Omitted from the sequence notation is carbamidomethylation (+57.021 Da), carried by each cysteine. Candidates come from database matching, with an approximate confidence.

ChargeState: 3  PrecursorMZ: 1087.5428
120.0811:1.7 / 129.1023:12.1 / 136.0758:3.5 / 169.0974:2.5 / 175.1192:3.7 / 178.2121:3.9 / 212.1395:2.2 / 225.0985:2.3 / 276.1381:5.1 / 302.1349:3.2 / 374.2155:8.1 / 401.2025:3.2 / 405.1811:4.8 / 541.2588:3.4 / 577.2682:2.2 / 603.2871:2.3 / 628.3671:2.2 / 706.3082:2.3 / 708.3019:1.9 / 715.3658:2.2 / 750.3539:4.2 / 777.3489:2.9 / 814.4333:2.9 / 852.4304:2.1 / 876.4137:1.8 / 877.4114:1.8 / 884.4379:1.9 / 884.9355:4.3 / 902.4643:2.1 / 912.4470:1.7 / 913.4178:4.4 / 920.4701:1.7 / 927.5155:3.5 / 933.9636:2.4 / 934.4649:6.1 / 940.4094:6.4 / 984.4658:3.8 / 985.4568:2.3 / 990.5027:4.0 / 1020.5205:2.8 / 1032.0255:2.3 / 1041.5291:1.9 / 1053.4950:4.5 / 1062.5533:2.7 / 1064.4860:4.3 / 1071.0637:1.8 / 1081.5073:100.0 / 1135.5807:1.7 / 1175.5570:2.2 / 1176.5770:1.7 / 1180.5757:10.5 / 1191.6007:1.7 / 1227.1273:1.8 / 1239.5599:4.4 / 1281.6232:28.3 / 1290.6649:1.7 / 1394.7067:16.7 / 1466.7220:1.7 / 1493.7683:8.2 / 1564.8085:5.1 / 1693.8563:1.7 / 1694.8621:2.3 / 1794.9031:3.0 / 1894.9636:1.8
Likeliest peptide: M[Oxidation]KETAEAYLGEKVTEAVITVPAYFNDAQR (near certain, 99%)
Error: -0.2 ppm
Bond coverage: 21 of 28
Order not shown by the fragments: M1-K2, T4-A5, G10-E11, K12-V13, P21-A22, N25-D26, A27-Q28
Marked peaks:
ion	m/z
Imm-F	120.0811
Imm-Y	136.0758
int(PA)	169.0974
y1	175.1192
b2-CH4SO	212.1395
b2	276.1381
int(ETA)	302.1349
y3	374.2155
int(VTEA)	401.2025
b3	405.1811
y9^2	541.2588
b5	577.2682
y5	603.2871
b6	706.3082
int(PAYFND)	708.3019
y6	750.3539
b7	777.3489
b8-CH4SO	876.4137
b8-CH4SO M+1	877.4114
y7	913.4178
b17^2	933.9636
b8	940.4094
b18^2	990.5027
b19-H2O^2	1032.0255
b9	1053.4950
y9-NH3	1064.4860
y9	1081.5073
b11-CH4SO	1175.5570
b11-CH4SO M+1	1176.5770
y10	1180.5757
b11	1239.5599
y11	1281.6232
y12	1394.7067
b13	1466.7220
y13	1493.7683
y14	1564.8085
y15	1693.8563
y15 M+1	1694.8621
y16	1794.9031

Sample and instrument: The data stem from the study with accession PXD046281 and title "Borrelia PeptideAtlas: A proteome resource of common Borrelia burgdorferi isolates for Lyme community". The sample is from Borreliella burgdorferi. The sample: run type: fraction series; strain: B31-5A4; extract: total proteome, high pH reversed-phase fractionation; fraction: fraction 7.